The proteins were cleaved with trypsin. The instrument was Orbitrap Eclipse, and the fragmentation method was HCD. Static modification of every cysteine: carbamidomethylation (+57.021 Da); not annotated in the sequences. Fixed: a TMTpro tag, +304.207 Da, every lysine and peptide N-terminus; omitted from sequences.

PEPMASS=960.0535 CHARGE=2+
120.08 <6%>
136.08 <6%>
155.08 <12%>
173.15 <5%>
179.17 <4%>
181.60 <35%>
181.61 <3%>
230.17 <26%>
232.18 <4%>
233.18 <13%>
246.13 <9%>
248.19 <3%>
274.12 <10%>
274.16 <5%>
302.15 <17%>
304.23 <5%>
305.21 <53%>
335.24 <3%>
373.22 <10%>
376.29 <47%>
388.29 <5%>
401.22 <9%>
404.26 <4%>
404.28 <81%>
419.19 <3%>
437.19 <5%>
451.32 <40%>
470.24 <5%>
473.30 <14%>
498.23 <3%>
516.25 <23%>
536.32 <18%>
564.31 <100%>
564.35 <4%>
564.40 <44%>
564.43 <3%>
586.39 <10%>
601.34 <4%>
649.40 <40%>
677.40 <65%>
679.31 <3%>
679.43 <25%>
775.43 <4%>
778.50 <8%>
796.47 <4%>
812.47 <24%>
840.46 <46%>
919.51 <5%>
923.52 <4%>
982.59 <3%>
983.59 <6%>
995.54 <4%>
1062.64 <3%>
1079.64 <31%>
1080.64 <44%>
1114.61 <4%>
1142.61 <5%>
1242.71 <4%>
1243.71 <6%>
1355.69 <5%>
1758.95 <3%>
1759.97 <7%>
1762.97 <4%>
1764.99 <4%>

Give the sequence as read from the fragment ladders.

The precursor has m/z 960.0535 and charge 2+, which gives a neutral mass of 1918.092 Da.

y series read C-terminus first; origin at water plus a proton (19.018):
y1 451.32: +432.30 = K(+304.21)
y2 564.40: +113.08 = L/I
y3 679.43: +115.03 = D
y4 778.50: +99.07 = V
y6 982.59: +204.09 = a gap, perhaps F + G
y7 1079.64: +97.05 = P
y8 1242.71: +163.07 = Y
Delta mass, final y ion to intact peptide (MH+): 676.39 = a gap that this step does not resolve

b-ion series, N-terminus onward, starting at 1.007 (a proton):
b1 404.28: +403.27 = V with the terminal +304.21
b2 564.31: +160.03 = C(+57.02)
b3 677.40: +113.09 = L/I
b4 840.46: +163.06 = Y
b 1355.69: +515.23 = a gap that this step does not resolve
From: last b ion; to: whole peptide (MH+ - H2O); difference: 545.40 = a gap, perhaps K(+304.21) + L/I

That gives VCLYP<gap 204.09>VDLK; these steps do not settle the rest. Any L could be I.

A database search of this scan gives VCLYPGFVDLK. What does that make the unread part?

GF weighs 204.090, for the gap of 204.09.
The whole peptide comes to 1918.088 Da, against 1918.092 measured.

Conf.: 99%
Annotation:
* 451.32 = y1
* 564.40 = y2
* 679.43 = y3
* 778.50 = y4
* 982.59 = y6
* 1079.64 = y7
* 1242.71 = y8
* 404.28 = b1
* 564.31 = b2
* 677.40 = b3
* 840.46 = b4
* 1355.69 = b9
* 919.51 = b5-H2O
* 376.29 = a1
* 536.32 = a2
* 649.40 = a3
* 812.47 = a4
* 155.08 = int PG
* 246.13 = int CL-CO
* 274.12 = int CL
* 302.15 = int PGF
* 401.22 = int PGFV
* 419.19 = int GFVD
* 437.19 = int CLY
* 516.25 = int PGFVD
* 120.08 = immonium F
* 136.08 = immonium Y
* 305.21 = cleaved tag